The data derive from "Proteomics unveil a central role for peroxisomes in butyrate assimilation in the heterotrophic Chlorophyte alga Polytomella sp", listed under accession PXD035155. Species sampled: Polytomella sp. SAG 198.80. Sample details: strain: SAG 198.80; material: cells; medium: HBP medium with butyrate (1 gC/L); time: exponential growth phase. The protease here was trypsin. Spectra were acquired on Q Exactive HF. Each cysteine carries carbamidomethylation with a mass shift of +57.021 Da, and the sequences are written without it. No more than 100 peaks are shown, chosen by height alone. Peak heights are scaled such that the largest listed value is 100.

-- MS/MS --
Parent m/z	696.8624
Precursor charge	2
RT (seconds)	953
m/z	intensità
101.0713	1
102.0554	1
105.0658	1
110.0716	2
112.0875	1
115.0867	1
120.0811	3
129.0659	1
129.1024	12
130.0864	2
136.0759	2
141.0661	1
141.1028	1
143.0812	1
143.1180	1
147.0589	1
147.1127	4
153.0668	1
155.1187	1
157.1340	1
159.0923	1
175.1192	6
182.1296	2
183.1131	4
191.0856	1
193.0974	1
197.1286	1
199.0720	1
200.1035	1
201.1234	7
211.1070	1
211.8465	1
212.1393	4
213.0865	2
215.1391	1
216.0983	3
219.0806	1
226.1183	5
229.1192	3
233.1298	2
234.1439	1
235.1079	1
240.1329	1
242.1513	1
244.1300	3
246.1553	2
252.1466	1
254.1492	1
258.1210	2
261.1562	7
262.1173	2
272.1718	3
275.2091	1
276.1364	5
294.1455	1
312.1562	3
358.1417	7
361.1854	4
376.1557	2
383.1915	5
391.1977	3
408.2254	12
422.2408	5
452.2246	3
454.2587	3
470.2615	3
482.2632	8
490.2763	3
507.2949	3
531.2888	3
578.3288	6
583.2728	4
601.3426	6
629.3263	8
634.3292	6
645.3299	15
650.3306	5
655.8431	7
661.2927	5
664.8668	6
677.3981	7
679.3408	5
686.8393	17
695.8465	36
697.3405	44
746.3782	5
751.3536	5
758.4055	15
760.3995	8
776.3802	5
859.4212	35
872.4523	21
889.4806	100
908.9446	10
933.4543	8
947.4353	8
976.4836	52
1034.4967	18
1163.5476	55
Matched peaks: y1 147.1127 | y2 261.1562 | y3 408.2254 | y4 507.2949 | y5 578.3288 | y6 677.3981 | y8 889.4806 | b2 229.1192 | b3 376.1557 | y1-H2O 129.1024 | y1-NH3 130.0864 | y2-NH3 244.1300 | y3-NH3 391.1977 | y8-NH3 872.4523 | b2-H2O 211.1070 | b3-CH4SO 312.1562 | b3-H2O 358.1417 | a1 102.0554 | a2 201.1234 | prec-CH4SO 2+ 664.8668 | int(VFN) 361.1854 | int(PDVA) 383.1915 | int(PDVAV) 482.2632 | imm(F) 120.0811
Sequence: EVM[Oxidation]KPDVAVFNK 99%
Mods: oxidation on M3; Calculated mass: 1391.7119 Da; Precursor error: -1.2 ppm; Explained intensity: 33%; Source protein: Isochorismatase-like domain-containing protein (PPAR00522_LOCUS15219, A0A7S0V9V2); Residues the ladder does not order: E1-V2, P5-D6